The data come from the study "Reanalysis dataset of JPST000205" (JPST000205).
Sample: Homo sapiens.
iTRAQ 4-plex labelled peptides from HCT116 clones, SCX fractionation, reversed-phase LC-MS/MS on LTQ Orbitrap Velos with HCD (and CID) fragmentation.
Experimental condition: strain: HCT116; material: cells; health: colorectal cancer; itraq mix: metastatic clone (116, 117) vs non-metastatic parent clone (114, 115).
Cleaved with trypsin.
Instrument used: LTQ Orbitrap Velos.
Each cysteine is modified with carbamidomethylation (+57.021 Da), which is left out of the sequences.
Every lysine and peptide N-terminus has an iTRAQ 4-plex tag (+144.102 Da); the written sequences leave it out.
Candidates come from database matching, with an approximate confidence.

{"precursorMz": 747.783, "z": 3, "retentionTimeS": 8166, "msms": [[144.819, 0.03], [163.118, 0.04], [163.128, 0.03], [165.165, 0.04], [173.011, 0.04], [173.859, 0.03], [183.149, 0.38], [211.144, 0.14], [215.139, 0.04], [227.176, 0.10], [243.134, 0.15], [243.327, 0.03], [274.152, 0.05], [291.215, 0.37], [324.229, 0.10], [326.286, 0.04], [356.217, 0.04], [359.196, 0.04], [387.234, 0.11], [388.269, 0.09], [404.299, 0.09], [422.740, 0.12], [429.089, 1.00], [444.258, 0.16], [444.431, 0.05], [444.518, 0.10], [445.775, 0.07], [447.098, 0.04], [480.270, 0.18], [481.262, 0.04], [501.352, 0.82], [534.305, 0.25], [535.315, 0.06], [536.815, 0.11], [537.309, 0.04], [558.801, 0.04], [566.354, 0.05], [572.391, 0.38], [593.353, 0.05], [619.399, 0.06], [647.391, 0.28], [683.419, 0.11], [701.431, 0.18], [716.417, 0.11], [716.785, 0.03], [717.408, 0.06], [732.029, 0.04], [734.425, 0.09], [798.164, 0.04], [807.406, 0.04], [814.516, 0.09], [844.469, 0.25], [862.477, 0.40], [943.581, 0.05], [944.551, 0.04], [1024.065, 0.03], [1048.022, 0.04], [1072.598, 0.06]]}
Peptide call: EIFLSQPILLELEAPLK (prob. 0.99)
PTMs: only the fixed ones
Molecular formula: C101[13C]6H177N21[15N]2O28
Calculated monoisotopic mass: 2240.3275 Da
Matched intensity: 61%
Cleavages seen: 12 of 16
Measured neutral mass: 2240.327 Da
Order not shown by the fragments: P7-E11
Peak identities:
int PI-CO	183.149
int PI	211.144
int LE-CO	215.139
int IL	227.176
int LE	243.134
b1+	274.152
y1+	291.215
int PIL	324.229
int LLE	356.217
b2+	387.234
y2+	404.299
y3+	501.352
b3+	534.305
int PILLE	566.354
y4+	572.391
b4+	647.391
y5-H2O+	683.419
y5+	701.431
b5-H2O+	716.417
b5+	734.425
y6+	814.516
b6-H2O+	844.469
b6+	862.477